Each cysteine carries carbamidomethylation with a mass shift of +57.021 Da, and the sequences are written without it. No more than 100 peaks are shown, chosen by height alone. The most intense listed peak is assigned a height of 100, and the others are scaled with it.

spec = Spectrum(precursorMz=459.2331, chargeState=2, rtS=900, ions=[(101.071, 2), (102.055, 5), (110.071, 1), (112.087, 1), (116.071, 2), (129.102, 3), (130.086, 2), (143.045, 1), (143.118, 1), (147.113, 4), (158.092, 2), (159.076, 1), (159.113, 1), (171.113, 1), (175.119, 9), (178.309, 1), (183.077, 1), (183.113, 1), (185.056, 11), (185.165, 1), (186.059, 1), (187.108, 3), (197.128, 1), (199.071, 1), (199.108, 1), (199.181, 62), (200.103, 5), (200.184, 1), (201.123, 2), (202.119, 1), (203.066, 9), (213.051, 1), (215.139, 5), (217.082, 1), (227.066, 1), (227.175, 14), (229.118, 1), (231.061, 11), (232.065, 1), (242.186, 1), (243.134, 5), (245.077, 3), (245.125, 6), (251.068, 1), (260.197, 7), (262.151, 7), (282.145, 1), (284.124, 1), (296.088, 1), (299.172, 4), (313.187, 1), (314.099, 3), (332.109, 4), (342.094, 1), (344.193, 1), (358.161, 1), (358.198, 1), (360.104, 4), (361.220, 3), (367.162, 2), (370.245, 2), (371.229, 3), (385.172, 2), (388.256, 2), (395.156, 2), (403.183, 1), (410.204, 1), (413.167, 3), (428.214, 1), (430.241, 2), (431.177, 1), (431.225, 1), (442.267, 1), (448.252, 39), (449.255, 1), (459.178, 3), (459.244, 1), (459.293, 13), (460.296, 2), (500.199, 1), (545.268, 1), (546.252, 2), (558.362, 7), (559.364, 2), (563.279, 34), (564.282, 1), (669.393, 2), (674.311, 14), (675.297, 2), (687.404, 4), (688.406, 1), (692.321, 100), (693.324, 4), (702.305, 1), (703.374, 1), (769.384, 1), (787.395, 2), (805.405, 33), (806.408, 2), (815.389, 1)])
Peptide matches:
1. DDEVAQLK 90%
Molecular formula: C38H64N10O16 | Share of listed intensity explained: 14% | Backbone bonds with an ion: 5 of 7 | From protein: L-lactate dehydrogenase B chain (LDHB, P07195) | Protein positions: 311-318 | Observed mass: 916.452 Da
Peak labels:
231.061 b2
203.066 a2
558.362 y5
260.197 y2
102.055 immonium E
360.104 b3
687.404 y6
332.109 a3
147.113 y1
129.102 y1-H2O
371.229 y3-NH3
388.256 y3
669.393 y6-H2O
370.245 y3-H2O
130.086 y1-NH3
559.364 y5 isotope
101.071 immonium Q
342.094 b3-H2O
688.406 y6 isotope
213.051 b2-H2O
242.186 y2-H2O
442.267 y4-NH3
232.065 b2 isotope
Further peaks fit a co-eluting peptide: LLEDSVSR, 2+, precursor 459.75. Ions: y1 175.119, b2 227.175, y2 262.151, y3 361.220, y4 448.252, y5 563.279, y6 692.321, y7 805.405

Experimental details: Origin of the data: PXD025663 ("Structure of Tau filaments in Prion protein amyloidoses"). Derived from Homo sapiens. Conditions of this sample: material: frontal cortex; clinical group: Alzheimer disease; extract: sarkosyl-insoluble Tau fraction. Digestion of the proteins employed trypsin. Note that the data were acquired on Orbitrap Fusion Lumos with HCD fragmentation.